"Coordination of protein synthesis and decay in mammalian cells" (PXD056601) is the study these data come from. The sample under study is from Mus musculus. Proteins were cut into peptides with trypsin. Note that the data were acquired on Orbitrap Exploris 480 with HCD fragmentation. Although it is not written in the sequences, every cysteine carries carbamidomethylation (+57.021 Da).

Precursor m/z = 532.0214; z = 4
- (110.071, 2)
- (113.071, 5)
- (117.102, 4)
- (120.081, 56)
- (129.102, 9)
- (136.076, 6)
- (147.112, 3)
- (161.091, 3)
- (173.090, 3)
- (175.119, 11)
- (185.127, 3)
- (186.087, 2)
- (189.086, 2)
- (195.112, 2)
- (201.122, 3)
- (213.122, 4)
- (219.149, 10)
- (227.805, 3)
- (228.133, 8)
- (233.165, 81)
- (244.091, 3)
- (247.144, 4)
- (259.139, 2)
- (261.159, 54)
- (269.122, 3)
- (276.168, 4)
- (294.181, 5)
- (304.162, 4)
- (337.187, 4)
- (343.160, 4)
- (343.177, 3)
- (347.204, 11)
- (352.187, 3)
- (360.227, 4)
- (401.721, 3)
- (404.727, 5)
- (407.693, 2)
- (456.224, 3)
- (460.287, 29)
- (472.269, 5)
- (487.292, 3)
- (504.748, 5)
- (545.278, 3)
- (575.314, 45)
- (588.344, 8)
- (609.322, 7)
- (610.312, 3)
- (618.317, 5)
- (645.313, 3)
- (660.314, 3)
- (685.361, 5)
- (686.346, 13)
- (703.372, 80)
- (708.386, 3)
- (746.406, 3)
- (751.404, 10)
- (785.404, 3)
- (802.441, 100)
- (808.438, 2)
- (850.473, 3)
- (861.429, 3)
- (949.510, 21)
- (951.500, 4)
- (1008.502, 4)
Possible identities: {"ARPFPD[Dehydrated]GLAEDIDKGEVSAR": "very weak"}
Measured neutral mass: 2124.056 Da
Fragment annotation:
120.081: imm(F)
175.119: y1
472.269: b4
545.278: y10++
618.317: y6
645.313: y12++
685.361: y19+++
746.406: y7
861.429: y8